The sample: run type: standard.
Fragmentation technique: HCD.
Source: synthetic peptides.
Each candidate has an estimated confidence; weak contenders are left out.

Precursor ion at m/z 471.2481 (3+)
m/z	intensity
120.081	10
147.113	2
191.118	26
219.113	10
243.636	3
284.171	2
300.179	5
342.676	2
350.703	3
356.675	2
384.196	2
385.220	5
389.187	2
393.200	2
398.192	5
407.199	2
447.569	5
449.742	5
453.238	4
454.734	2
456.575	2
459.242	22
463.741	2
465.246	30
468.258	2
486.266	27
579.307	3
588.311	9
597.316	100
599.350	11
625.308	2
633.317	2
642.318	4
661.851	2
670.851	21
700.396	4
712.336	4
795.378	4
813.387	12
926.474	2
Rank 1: AFSRYSTLTTHK (0.99)
Formula: C63H98N18O19 | Calculated mass: 1410.7256 Da | Share of listed intensity explained: 87% | Backbone bonds with an ion: 9 of 11 | Residues the ladder does not order: S3-Y5
Annotated peaks:
120.081	10	immonium F
147.113	2	y1
191.118	26	a2
219.113	10	b2
243.636	3	y4²⁺
284.171	2	y2
300.179	5	y5²⁺
342.676	2	?
350.703	3	y6²⁺
356.675	2	b6²⁺
384.196	2	?
385.220	5	y3
389.187	2	?
393.200	2	?
398.192	5	b7-H2O²⁺
407.199	2	b7²⁺
447.569	5	y11³⁺
449.742	5	?
453.238	4	?
454.734	2	b8-H2O²⁺
456.575	2	?
459.242	22	?
463.741	2	b8²⁺
465.246	30	parent-H2O³⁺
468.258	2	y4-H2O
486.266	27	y4
579.307	3	?
588.311	9	y10-H2O²⁺
597.316	100	y10²⁺
599.350	11	y5
625.308	2	b5
633.317	2	b11²⁺
642.318	4	?
661.851	2	y11-H2O²⁺
670.851	21	y11²⁺
700.396	4	y6
712.336	4	b6
795.378	4	b7-H2O
813.387	12	b7
926.474	2	b8